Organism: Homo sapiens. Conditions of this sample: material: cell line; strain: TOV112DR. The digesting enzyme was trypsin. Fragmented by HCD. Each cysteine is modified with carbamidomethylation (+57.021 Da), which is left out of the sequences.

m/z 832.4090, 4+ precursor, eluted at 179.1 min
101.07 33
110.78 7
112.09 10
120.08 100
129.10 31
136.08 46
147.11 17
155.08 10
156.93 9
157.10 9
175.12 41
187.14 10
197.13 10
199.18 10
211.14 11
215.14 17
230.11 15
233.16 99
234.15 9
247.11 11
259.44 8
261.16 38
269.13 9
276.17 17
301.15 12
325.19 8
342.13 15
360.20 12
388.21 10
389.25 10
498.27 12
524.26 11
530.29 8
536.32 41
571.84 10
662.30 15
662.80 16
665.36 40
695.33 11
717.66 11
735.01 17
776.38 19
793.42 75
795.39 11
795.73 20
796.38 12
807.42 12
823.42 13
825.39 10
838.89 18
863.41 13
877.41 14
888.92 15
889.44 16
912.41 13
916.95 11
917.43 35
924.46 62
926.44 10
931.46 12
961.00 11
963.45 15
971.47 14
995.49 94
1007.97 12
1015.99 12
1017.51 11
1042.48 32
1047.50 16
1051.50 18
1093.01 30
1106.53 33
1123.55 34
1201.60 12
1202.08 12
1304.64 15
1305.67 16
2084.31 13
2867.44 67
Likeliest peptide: FLSGTSPHGTNQHSPQVGPTATQAMQEFLTR with an M+1 precursor
Match probability: 0.90
Elemental formula: C143H221N43O47S
Intensity explained: 62%
Fragment ions:
175.12  y1
276.17  y2
389.25  y3
536.32  y4
665.36  y5
793.42  y6
924.46  y7
995.49  y8
1123.55  y9
889.44  y16²⁺
795.39  y30⁴⁺
261.16  b2
838.89  b16²⁺
916.95  b18²⁺
1015.99  b20²⁺
1051.50  b21²⁺
735.01  b22³⁺
1201.60  b24²⁺
776.38  y6-NH3
388.21  y6-H2O²⁺
1106.53  y9-NH3
1042.48  b21-H2O²⁺
1093.01  b22-H2O²⁺
233.16  a2
129.10  int(VG-CO)
155.08  int(GP)
157.10  int(VG)
187.14  int(LT-CO)
197.13  int(LT-H2O)
215.14  int(LT)
230.11  int(TQ)
301.15  int(ATQ)
325.19  int(PQV)
101.07  immonium Q
112.09  immonium R-NH3
120.08  immonium F